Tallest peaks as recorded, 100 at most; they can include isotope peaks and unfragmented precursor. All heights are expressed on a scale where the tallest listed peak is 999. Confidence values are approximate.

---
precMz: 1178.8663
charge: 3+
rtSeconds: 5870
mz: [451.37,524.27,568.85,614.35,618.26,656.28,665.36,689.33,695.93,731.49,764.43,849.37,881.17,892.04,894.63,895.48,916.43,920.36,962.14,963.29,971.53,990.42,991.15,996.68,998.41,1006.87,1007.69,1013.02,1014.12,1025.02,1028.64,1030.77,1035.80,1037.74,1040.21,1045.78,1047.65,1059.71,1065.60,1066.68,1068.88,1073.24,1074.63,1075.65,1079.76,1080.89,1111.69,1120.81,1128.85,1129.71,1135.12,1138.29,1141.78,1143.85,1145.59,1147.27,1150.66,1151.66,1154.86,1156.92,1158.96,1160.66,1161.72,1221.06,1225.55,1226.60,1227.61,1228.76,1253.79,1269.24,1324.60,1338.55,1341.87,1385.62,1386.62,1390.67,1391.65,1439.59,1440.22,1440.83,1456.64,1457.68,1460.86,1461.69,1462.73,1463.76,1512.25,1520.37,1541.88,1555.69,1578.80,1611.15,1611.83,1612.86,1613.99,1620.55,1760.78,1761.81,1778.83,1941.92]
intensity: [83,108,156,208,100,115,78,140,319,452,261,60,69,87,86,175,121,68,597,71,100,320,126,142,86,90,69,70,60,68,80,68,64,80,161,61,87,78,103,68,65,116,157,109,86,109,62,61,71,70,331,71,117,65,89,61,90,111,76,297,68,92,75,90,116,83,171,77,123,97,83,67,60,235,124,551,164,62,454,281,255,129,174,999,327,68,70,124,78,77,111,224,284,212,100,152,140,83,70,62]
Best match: [+304.2071]-SSWVMTC[+57.0215]AYAPSGNYVAC[+57.0215]GGLDNIC[+57.0215]SIYN (prob. 0.99)
Modifications: a TMTpro tag on the N-terminus, carbamidomethylation on C7, carbamidomethylation on C18 and carbamidomethylation on C25; Molecular formula: C146[13C]7H229N37[15N]2O49S4; Precursor mass error: +2.4 ppm; Cleavages seen: 15 of 28; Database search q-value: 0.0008; Cleavage: one end was not made by the enzyme
Fragment ions: y5 at 656.28 | y8 at 998.41 | y11 at 1225.55 | y12 at 1385.62 | y13 at 1456.64 | y14 at 1555.69 | b3 at 665.36 | b4 at 764.43 | b5 at 895.48 | b6 at 996.68 | b8 at 1227.61 | b8^2 at 614.35 | b9 at 1390.67 | b9^2 at 695.93 | b10 at 1461.69 | b10^2 at 731.49 | b15^2 at 990.42 | b16^2 at 1040.21 | b21^2 at 1269.24 | b24^2 at 1440.22 | b25^2 at 1520.37 | b27^2 at 1620.55 | y13-NH3 at 1439.59 | a2 at 451.37 | y11 isotope at 1226.60 | b8 isotope at 1228.76 | y12 isotope at 1386.62 | b9 isotope at 1391.65 | y13 isotope at 1457.68 | b10 isotope at 1462.73

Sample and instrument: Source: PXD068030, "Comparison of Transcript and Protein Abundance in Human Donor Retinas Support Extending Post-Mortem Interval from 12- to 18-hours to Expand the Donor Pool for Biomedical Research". The sample was obtained from Homo sapiens. The study tested whether extending the post-mortem interval from 12 to 18 hours changes transcript and protein abundance in human donor retinas. Paired eyes from 7 donors were used: the right eye retina was preserved at 12 hours and the left eye at 18 hours. Proteins were measured by TMTpro 16-plex quantitative proteomics, with all samples in one multiplex split into high-pH fractions. For digestion, trypsin was used. Precursors were fragmented using CID; instrument: Orbitrap Eclipse. Fragment tolerance: 0.5 m/z.